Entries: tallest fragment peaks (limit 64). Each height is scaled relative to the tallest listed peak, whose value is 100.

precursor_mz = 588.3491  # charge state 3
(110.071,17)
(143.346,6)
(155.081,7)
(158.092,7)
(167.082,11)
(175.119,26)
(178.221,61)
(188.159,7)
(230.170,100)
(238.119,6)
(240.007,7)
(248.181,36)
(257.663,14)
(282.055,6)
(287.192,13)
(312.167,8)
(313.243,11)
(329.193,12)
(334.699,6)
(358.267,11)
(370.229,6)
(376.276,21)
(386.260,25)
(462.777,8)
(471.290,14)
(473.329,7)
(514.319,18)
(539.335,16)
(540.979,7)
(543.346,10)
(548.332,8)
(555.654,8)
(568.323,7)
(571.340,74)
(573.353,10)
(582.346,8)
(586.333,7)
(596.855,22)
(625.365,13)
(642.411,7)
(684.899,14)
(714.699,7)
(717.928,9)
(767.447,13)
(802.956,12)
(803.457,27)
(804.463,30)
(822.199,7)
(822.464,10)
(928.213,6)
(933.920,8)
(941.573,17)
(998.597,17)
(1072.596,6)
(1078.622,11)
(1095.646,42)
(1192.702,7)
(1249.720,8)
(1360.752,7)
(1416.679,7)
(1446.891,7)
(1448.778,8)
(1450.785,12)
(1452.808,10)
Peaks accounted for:
175.12 → y1 +R
329.19 → y3 +PG
941.57 → y7
471.29 → y7^2
998.60 → y8 +G
1095.65 → y9 +P
548.33 → y9^2
1192.70 → y10 +P
596.86 → y10^2
1249.72 → y11 +G
625.37 → y11^2
287.19 → b1 +[TMT6plex]-G
386.26 → b2 +V
514.32 → b3 +Q
571.34 → b4 +G
822.46 → b7 +PPG
717.93 → b11^2
158.09 → y1-17
312.17 → y3-17
462.78 → y7-17^2
1078.62 → y9-17
1360.75 → y12-17
804.46 → b7-18
358.27 → a2
543.35 → a4
582.35 → precursor-18^3
155.08 → int GP
230.17 → tag ion
Hits: {"[TMT6plex]-GVQGPPGPTGK[TMT6plex]PGR": "99%"}
Calculated mass: 1762.0255 Da
Error: -0.0 ppm
Share of listed intensity explained: 56%
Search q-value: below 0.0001
Source protein: Collagen alpha-1(V) chain (Col5a1, O88207)
Location: 595-608
Taxon: Mus musculus
Neutral mass: 1762.025 Da

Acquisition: The sample was taken from Mus musculus. Sample conditions: strain: mouse embryonic fibroblasts; material: cells; medium: 25 mM glucose medium; extract: Fe-NTA phosphopeptide enrichment; mixed genotypes: IRE1 knockout and IRE1 knockout with IRE1-HA re-expression. The peptides result from digestion with trypsin. Fragmentation: HCD; instrument: Orbitrap Fusion Lumos.